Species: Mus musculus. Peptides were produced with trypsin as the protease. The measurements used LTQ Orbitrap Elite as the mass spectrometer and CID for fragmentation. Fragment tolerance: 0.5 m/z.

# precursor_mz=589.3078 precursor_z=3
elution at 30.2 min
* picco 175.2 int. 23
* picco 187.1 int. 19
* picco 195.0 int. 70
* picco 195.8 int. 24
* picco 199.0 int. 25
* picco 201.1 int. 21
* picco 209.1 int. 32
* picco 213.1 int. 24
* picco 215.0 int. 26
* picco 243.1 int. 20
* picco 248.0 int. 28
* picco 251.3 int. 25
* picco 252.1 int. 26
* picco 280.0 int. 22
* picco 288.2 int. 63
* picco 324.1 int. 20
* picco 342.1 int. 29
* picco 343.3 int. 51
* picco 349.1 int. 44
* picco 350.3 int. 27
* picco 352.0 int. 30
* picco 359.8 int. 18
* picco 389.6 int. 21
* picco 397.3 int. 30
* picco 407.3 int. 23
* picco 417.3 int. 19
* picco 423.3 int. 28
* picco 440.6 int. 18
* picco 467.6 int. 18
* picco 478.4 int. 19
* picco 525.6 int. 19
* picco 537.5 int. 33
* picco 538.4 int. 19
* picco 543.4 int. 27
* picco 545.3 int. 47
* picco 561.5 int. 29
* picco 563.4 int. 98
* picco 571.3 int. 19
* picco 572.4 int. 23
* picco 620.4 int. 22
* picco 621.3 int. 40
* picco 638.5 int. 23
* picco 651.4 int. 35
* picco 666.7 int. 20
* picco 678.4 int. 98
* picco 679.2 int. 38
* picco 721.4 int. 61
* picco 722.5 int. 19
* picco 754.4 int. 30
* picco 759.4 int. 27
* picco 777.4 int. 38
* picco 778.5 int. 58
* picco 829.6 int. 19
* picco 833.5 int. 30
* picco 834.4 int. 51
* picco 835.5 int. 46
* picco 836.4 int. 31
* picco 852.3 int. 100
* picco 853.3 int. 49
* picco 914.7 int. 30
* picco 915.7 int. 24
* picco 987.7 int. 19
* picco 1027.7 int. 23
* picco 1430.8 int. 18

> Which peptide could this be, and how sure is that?
HGEVNTTLHVDTLTTK
How sure: 0.99

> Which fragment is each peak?
248.0: y2 +TK, 349.1: y3 +T, 175.2: y3^2+, 563.4: y5 +TL, 678.4: y6 +D, 777.4: y7 +V, 914.7: y8 +H, 1027.7: y9 +L, 343.3: y9^3+, 195.0: b2 +HG, 324.1: b3 +E, 423.3: b4 +V, 537.5: b5 +N, 852.3: b8 +TTL, 759.4: y7-H2O, 620.4: b6-H2O, 679.2: y6 isotope, 853.3: b8 isotope

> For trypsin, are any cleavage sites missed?
There are none.

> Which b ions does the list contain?
b2, b3, b4, b5 and b8.